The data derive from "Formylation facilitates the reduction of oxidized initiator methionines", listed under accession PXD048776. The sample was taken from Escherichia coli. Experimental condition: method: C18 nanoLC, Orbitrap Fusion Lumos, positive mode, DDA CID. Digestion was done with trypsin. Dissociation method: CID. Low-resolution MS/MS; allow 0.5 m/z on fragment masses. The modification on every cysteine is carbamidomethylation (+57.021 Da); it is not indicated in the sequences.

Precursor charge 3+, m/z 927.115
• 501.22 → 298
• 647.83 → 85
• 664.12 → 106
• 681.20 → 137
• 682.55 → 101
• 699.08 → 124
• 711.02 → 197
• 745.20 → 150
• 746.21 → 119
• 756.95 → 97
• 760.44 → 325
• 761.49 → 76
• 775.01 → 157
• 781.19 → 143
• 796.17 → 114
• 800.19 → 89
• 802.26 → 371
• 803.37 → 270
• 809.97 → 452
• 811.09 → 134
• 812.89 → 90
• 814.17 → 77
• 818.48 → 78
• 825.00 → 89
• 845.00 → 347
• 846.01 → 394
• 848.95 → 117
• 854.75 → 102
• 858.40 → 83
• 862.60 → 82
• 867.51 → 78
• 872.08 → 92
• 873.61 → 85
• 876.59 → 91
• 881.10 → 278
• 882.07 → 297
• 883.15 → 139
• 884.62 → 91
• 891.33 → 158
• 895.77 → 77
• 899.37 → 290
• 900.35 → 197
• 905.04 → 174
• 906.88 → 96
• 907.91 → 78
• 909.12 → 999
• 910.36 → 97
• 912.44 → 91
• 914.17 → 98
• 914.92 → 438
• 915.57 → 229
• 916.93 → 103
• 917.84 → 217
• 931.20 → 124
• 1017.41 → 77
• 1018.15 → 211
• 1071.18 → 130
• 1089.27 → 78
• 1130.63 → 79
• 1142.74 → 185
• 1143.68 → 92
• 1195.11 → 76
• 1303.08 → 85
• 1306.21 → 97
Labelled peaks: nothing assigned
Peptide: no confident match
Observed mass: 2778.323 Da